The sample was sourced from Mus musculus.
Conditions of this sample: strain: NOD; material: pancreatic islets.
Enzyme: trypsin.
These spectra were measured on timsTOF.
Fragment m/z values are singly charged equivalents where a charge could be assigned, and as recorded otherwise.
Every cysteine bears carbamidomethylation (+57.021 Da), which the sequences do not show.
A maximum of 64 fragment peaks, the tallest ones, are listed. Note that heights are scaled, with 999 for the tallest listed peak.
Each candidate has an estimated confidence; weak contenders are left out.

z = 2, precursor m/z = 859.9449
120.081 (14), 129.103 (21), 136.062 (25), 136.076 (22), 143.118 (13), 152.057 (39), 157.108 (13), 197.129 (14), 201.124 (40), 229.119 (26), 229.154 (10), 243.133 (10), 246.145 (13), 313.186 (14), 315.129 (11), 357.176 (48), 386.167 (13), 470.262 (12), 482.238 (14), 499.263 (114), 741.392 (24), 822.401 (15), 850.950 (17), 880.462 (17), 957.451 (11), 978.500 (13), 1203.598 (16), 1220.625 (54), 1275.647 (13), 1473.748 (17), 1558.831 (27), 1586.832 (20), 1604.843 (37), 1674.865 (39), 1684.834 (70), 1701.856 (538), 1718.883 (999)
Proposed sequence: RNLDIERPTYTNLN (90%)
Modifications: none
Chemical formula: C73H119N23O25
Monoisotopic mass: 1717.8747 Da
Error: +0.3 ppm
Explained intensity: 58%
Bonds covered: 5 of 13
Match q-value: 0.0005
Cleavage: one end was not made by the enzyme
Order not shown by the fragments: R1-D4, I5-E6, P8-N12
Assigned peaks: 136.076 = imm(Y), 229.119 = y2-NH3, 246.145 = y2, 482.238 = b4-NH3, 499.263 = b4, 741.392 = b6, 822.401 = y7, 880.462 = b7-NH3, 978.500 = y8, 1203.598 = y10-NH3, 1220.625 = y10, 1473.748 = b12, 1558.831 = a13, 1586.832 = b13, 1718.883 = p